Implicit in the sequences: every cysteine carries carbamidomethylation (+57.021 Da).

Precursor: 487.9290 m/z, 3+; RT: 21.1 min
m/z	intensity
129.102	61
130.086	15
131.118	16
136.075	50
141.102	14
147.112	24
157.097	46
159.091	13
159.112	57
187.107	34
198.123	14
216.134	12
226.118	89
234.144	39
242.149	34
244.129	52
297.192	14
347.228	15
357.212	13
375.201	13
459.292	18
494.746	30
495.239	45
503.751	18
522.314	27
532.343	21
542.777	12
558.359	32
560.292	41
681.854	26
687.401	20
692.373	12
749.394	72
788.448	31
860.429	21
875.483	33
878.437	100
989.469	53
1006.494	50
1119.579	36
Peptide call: VGSVLQEGCGKISK
Probability: 99%
Modified residues: only the fixed ones | Elemental formula: C61H108N18O21S | Calculated monoisotopic mass: 1460.7657 Da | Mass error: -0.4 ppm | Explained intensity: 71% | Cleavages seen: 12 of 13 | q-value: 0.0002 | Protein's organism: Homo sapiens
Peaks accounted for: 147.112 y1 | 234.144 y2 | 347.228 y3 | 532.343 y5 | 692.373 y6 | 749.394 y7 | 375.201 y7²⁺ | 878.437 y8 | 1006.494 y9 | 503.751 y9²⁺ | 1119.579 y10 | 560.292 y10²⁺ | 681.854 y13²⁺ | 157.097 b2 | 244.129 b3 | 130.086 y1-NH3 | 860.429 y8-H2O | 989.469 y9-NH3 | 494.746 y9-H2O²⁺ | 495.239 y9-NH3²⁺ | 226.118 b3-H2O | 129.102 a2 | 216.134 a3 | 242.149 LQ internal | 357.212 GSVL internal
Apparently also in the isolation window: VSTEVAQLK (2+, m/z 487.78): 187.107 b2 | 459.292 y4 | 558.359 y5 | 687.401 y6 | 788.448 y7 | 875.483 y8

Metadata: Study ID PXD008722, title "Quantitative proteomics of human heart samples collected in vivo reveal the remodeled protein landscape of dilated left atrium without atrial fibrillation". The specimen is from Homo sapiens. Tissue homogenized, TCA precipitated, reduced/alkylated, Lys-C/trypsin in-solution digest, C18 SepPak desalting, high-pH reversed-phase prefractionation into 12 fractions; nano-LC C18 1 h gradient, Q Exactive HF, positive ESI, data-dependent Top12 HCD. Recorded for this sample: material: right atrium biopsy; clinical group: mitral valve regurgitation; fraction: 12. Proteolysis: trypsin. Spectra were acquired by HCD fragmentation.